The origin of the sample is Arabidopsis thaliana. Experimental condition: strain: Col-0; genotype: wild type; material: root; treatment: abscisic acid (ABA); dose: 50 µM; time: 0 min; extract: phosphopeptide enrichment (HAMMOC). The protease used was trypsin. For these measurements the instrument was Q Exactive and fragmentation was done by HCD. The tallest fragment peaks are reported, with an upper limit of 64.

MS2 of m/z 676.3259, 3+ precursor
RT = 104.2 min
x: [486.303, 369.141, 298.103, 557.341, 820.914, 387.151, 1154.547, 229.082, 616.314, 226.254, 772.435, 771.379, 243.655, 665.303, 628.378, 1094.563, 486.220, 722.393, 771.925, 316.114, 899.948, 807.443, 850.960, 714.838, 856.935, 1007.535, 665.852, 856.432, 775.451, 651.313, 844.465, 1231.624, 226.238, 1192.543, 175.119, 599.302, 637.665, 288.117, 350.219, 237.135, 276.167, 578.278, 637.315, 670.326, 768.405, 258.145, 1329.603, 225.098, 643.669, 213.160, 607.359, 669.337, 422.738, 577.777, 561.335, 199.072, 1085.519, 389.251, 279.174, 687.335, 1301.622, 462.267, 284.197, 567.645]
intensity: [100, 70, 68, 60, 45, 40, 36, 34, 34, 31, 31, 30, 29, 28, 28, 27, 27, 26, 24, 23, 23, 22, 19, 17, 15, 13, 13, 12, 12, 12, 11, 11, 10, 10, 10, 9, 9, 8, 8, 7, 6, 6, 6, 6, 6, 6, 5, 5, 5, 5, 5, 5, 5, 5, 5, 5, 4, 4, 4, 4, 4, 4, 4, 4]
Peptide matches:
#1 [+42.0106]-GESAVLVHSYS[+79.9663]FAAPITR [almost certain]
Mods: acetylation on the N-terminus and phosphorylation on S11 | Molecular formula: C88H136N23O30P | Calculated mass: 2025.9561 Da | Precursor error: -0.1 ppm | Share of listed intensity explained: 89% | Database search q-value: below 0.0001 | Observed mass: 2025.956 Da | Order taken from the database: G1-E2, S9-Y10
Peak identities:
* 175.12 = y1
* 213.16 = int VL
* 225.10 = int HS
* 229.08 = b2
* 237.14 = int VH
* 243.66 = y4++
* 258.15 = int SAV
* 276.17 = y2
* 279.17 = y5++
* 284.20 = int AVL
* 288.12 = a3
* 298.10 = b3-H2O
* 316.11 = b3
* 350.22 = int LVH
* 369.14 = b4-H2O
* 387.15 = b4
* 389.25 = y3
* 422.74 = y8-H3PO4++
* 486.22 = b5
* 486.30 = y4
* 557.34 = y5
* 577.78 = b11-H3PO4++
* 578.28 = b11-H3PO4++ isotope
* 599.30 = b6
* 616.31 = y11-H3PO4++
* 628.38 = y6
* 643.67 = parent-H3PO4+++
* 651.31 = b12-H3PO4++
* 665.30 = y11++
* 665.85 = y12-H3PO4++
* 670.33 = parent-H2O+++
* 714.84 = y12++
* 722.39 = y13-H3PO4++
* 771.38 = y13++
* 771.93 = y14-H3PO4++
* 775.45 = y7
* 807.44 = y15-H3PO4++
* 820.91 = y14++
* 844.47 = y8-H3PO4
* 850.96 = y16-H3PO4++
* 856.43 = y15++
* 856.94 = y15++ isotope
* 899.95 = y16++
* 1007.54 = y9-H3PO4
* 1085.52 = b10
* 1094.56 = y10-H3PO4
* 1154.55 = b11-H3PO4
* 1192.54 = y10
* 1231.62 = y11-H3PO4
* 1301.62 = b12-H3PO4
* 1329.60 = y11